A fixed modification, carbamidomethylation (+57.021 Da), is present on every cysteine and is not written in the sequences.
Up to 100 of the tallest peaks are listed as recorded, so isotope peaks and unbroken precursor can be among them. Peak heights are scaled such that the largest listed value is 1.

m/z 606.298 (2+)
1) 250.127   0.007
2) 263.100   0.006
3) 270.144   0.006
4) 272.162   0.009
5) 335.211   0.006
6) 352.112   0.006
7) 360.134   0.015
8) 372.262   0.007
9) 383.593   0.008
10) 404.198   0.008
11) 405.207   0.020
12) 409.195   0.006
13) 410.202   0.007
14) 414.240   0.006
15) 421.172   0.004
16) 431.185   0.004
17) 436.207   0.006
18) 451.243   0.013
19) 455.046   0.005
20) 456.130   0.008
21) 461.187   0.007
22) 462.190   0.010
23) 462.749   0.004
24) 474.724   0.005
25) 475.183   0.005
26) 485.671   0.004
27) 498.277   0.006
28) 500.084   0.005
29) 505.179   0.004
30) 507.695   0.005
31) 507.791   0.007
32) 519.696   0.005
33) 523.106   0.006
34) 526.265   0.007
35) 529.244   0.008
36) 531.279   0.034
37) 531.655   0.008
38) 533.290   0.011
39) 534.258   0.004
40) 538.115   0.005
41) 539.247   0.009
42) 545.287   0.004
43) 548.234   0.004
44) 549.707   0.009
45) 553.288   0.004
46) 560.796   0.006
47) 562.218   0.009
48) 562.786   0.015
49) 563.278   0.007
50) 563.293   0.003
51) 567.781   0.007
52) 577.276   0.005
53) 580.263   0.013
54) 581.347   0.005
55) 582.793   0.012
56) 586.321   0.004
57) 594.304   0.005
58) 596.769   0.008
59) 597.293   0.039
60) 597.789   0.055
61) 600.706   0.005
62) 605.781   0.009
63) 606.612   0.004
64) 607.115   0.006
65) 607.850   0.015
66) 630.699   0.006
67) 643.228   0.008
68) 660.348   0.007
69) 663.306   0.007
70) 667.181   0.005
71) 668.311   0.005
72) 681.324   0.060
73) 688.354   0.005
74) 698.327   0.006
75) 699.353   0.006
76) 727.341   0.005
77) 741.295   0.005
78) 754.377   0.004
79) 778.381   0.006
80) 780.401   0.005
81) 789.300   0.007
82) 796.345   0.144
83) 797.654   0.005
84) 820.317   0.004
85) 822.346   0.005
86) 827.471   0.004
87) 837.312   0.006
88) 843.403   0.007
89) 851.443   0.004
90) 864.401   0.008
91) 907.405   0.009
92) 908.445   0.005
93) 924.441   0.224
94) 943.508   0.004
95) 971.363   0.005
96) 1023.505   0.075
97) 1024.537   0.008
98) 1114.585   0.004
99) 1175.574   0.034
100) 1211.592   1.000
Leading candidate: STVKDFETER
Confidence in the match: 99%
Modifications: none
Molecular formula: C51H82N14O20
Bond coverage: 8 of 9
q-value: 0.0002
Protein: HTH XRE-family transcriptional regulator (CCNA_03612, A0A0H3CFF1)
Protein's organism: Caulobacter vibrioides
Fragment assignments:
y3 +TER: 405.207
y4 +E: 534.258
y5 +F: 681.324
y6 +D: 796.345
y7 +K: 924.441
y8 +V: 1023.505
y9^2+ +T: 562.786
b5: 531.279
b7^2+ +FE: 404.198
b8 +T: 908.445
y5-18: 663.306
y7-17: 907.405
b3-18: 270.144
p-18^2+: 597.293
p-17^2+: 597.789
p: 1211.592

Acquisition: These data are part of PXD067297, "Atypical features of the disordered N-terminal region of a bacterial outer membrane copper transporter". The sample comes from Caulobacter vibrioides NA1000. The sample: strain: NA1000; medium: PYE. Enzymatic digestion was performed using trypsin. The instrument in this experiment was timsTOF Pro.